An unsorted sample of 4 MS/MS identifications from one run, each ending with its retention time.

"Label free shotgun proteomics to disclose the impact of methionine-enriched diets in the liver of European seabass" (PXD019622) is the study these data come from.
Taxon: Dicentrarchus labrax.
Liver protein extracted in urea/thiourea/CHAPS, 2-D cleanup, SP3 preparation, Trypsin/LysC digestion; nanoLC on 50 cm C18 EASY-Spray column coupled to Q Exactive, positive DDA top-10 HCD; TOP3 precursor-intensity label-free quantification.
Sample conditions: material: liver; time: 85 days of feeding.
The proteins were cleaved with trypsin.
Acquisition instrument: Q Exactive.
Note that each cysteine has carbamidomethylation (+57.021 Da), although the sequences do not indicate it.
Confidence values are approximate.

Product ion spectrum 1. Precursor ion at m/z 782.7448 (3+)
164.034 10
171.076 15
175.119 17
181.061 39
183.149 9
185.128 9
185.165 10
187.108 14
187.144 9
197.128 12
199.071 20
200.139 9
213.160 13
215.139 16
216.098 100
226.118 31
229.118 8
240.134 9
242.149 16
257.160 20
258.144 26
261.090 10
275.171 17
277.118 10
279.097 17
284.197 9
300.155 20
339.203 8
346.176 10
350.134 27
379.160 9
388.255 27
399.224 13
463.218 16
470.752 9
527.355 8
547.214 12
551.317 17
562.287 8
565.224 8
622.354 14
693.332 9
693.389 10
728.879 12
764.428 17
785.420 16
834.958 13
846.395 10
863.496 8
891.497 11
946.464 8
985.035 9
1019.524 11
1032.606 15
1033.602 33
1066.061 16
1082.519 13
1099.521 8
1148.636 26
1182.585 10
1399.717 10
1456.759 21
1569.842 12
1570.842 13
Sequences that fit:
- SQYDALVIGGGHN[Deamidated]GLVAAAYLQK (prob. 99%)
Peak labels: 185.128: internal AL | 185.165: internal LV-28 | 199.071: b2-17 | 213.160: internal LV | 216.098: b2 | 242.149: internal LQ | 257.160: y2-18 | 258.144: y2-17 | 275.171: y2 | 279.097: internal YD | 284.197: internal ALV | 300.155: internal DAL | 350.134: internal YDA | 379.160: b3 | 388.255: y3 | 399.224: internal DALV | 463.218: internal YDAL | 547.214: b5-18 | 551.317: y4 | 565.224: b5 | 622.354: y5 | 693.389: y6 | 728.879: y15^2+ | 764.428: y7 | 785.420: y16^2+ | 834.958: y17^2+ | 863.496: y8 | 891.497: y18^2+ | 1033.602: y10 | 1066.061: y21^2+ | 1148.636: y11 | 1456.759: y15 | 1569.842: y16 | 1570.842: y16 iso1
tR = 114.3 min

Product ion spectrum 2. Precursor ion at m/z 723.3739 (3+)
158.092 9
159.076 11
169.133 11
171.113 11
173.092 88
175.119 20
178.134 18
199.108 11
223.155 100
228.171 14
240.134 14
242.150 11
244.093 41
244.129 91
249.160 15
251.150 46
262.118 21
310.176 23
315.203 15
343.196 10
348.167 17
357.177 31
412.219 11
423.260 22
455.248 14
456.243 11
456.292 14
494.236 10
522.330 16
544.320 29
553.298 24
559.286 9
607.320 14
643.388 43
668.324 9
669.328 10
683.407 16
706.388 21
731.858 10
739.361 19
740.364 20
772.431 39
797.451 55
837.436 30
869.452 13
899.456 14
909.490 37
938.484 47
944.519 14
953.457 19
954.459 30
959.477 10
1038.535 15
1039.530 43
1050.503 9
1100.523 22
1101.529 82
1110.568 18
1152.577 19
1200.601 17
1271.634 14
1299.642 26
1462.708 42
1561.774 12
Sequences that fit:
- HIDGALVYFNEHEVGQALR (prob. 90%)
Peak labels: 158.092: y1-17 | 175.119: y1 | 223.155: a2 | 242.150: internal GAL | 244.093: internal DGA | 251.150: b2 | 348.167: b3-18 | 357.177: internal IDGA | 455.248: y8^2+ | 494.236: b5 | 544.320: y5 | 607.320: b6 | 643.388: y6 | 706.388: b7 | 731.858: y12^2+ | 772.431: y7 | 869.452: b8 | 909.490: y8 | 959.477: y17^2+ | 1038.535: y9 | 1152.577: y10 | 1299.642: y11 | 1462.708: y12 | 1561.774: y13
tR = 87.2 min

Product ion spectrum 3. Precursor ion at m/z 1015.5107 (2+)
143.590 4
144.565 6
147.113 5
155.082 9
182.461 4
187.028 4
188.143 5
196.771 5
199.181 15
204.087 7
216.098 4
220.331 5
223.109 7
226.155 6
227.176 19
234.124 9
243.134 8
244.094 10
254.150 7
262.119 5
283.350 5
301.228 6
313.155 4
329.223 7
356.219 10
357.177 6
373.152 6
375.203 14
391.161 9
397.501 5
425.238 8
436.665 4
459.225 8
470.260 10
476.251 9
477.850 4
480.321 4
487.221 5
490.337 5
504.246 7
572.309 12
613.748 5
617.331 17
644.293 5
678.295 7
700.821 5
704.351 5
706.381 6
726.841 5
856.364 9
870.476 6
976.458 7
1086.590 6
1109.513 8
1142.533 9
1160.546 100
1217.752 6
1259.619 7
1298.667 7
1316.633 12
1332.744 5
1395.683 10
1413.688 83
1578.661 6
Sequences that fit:
- LLENFPGVPSGIQEEN[Deamidated]GTK (prob. 85%)
Peak labels: 147.113: y1 | 155.082: internal PG | 199.181: a2 | 216.098: internal EN-28 | 227.176: b2 | 234.124: internal NF-28 | 243.134: internal LE | 244.094: internal EN | 254.150: internal PGV | 262.119: internal NF | 356.219: b3 | 357.177: internal LEN | 373.152: internal ENF-18 | 391.161: internal ENF | 470.260: b4 | 504.246: internal LENF | 617.331: b5 | 678.295: y6 | 870.476: b8 | 976.458: y9 | 1142.533: y11-18 | 1160.546: y11 | 1259.619: y12 | 1316.633: y13 | 1395.683: y14-18 | 1413.688: y14
tR = 104.6 min

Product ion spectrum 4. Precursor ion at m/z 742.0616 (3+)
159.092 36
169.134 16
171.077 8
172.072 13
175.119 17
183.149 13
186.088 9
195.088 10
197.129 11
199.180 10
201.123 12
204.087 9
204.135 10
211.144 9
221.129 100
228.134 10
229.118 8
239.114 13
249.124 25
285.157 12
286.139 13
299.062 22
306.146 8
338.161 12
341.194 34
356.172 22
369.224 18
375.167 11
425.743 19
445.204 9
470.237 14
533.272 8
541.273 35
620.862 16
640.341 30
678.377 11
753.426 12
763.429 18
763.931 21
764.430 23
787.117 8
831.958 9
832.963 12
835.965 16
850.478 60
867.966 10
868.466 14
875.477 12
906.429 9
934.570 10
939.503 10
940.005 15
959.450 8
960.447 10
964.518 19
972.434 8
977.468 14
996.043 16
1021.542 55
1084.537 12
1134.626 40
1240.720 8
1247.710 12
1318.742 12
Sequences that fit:
- TFGNLSTNAAILGNPLVAEHGK (prob. 99%)
Peak labels: 172.072: internal GN | 183.149: internal PL-28 | 186.088: internal NA | 195.088: internal HG | 201.123: internal LS | 204.135: y2 | 211.144: internal PL | 221.129: a2 | 228.134: internal NL | 249.124: b2 | 285.157: internal GNL | 306.146: b3 | 341.194: y3 | 425.743: y8^2+ | 470.237: y4 | 533.272: b5 | 541.273: y5 | 640.341: y6 | 753.426: y7 | 850.478: y8 | 906.429: b9 | 959.450: b10-18 | 960.447: b10-17 | 964.518: y9 | 977.468: b10 | 1021.542: y10 | 1134.626: y11 | 1247.710: y12 | 1318.742: y13
tR = 100.5 min